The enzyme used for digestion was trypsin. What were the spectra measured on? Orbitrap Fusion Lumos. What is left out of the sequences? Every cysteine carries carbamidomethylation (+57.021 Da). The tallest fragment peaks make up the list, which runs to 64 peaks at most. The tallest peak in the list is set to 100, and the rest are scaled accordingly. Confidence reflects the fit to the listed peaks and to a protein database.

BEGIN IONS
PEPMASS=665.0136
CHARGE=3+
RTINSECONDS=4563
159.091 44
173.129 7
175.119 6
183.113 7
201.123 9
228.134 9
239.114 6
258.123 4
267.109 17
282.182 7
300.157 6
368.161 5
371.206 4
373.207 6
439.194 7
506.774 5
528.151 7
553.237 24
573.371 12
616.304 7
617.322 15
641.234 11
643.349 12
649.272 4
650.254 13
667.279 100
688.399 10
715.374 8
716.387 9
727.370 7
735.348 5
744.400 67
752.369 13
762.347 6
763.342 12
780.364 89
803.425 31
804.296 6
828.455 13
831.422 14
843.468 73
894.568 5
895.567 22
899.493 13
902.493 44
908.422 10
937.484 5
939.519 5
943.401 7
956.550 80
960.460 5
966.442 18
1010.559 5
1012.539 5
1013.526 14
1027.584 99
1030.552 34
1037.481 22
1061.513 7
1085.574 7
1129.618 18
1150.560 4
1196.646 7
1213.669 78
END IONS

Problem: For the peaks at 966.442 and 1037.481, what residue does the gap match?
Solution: The gap amounts to 71.039; the matching residue is alanine (A) at residue mass 71.037.

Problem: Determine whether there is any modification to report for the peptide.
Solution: No, there is none to report.

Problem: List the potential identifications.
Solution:
- HETANNIWALVTNRPEK	99%

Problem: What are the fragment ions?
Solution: immonium W = 159.091; int VT-CO = 173.129; int VT-H2O = 183.113; int VT = 201.123; int NI = 228.134; a2 = 239.114; int WA = 258.123; b2 = 267.109; b3 = 368.161; int IWA = 371.206; y3 = 373.207; b4 = 439.194; b5 = 553.237; y5 = 643.349; b6-H2O = 649.272; b6-NH3 = 650.254; b6 = 667.279; y6-NH3 = 727.370; y6 = 744.400; a7 = 752.369; b7-H2O = 762.347; b7-NH3 = 763.342; b7 = 780.364; y7 = 843.468; y8-NH3 = 939.519; y8 = 956.550; b8 = 966.442; y9-NH3 = 1010.559; y9 = 1027.584; b9 = 1037.481; b10 = 1150.560; y10-NH3 = 1196.646; y10 = 1213.669
Likely also present: HDDCLYETEDVEEALR/3 at m/z 665.28, with y1 = 175.119; b4 = 528.151; y5 = 617.322; b5 = 641.234; b6 = 804.296; y7 = 831.422; y8 = 960.460; y9 = 1061.513